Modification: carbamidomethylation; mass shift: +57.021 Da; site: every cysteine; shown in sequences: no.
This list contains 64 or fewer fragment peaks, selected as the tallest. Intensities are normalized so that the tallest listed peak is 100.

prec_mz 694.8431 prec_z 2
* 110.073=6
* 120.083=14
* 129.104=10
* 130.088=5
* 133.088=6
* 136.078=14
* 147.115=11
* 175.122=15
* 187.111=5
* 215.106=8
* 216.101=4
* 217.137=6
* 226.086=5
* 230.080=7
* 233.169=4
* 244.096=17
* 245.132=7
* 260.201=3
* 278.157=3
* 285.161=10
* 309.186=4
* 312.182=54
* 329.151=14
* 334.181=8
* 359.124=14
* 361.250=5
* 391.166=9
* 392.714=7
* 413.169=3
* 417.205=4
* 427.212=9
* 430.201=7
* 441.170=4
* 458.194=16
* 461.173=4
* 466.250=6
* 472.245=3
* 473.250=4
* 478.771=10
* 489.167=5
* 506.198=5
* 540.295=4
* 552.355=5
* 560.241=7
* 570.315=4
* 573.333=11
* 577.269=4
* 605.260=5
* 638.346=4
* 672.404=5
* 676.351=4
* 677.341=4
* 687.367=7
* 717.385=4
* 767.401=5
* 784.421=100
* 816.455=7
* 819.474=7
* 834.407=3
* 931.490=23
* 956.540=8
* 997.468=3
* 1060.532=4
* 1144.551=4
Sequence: VDNEFPFIDHR (near certain, 99%)
Modified residues: none; Chemical formula: C63H89N17O19; Monoisotopic mass: 1387.6521 Da; Precursor mass error: +14.1 ppm; Protein match: PD-(D/E)XK motif protein (MX635_10175, A0AAW8REZ8); Location: 265-275; Observed mass: 1387.672 Da; Residues the ladder does not order: V1-D2
Peak assignments:
784.421,y6
312.182,y2
931.490,y7
244.096,internal NE
458.194,b4
175.122,y1
120.083,immonium F
359.124,internal DNE
329.151,b3
391.166,internal NEF
427.212,y3
215.106,b2
392.714,y6^2
245.132,internal FP
430.201,a4
230.080,internal DN
687.367,y5
217.137,internal FP-28
466.250,y7^2
110.073,immonium H
226.086,internal NE-18
187.111,a2
506.198,internal DNEF
767.401,y6-17
605.260,b5
441.170,b4-17
1060.532,y8
216.101,internal NE-28
577.269,a5
540.295,y4

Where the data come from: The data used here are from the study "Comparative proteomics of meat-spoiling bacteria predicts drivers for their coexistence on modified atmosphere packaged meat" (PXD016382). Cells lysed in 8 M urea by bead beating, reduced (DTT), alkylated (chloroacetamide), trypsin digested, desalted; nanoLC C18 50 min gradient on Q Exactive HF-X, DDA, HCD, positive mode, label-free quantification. Sample details: material: bacterial cells; medium: meat simulation medium; time: exponential growth phase. The proteins underwent trypsin digestion. Acquisition: HCD on Q Exactive HF-X.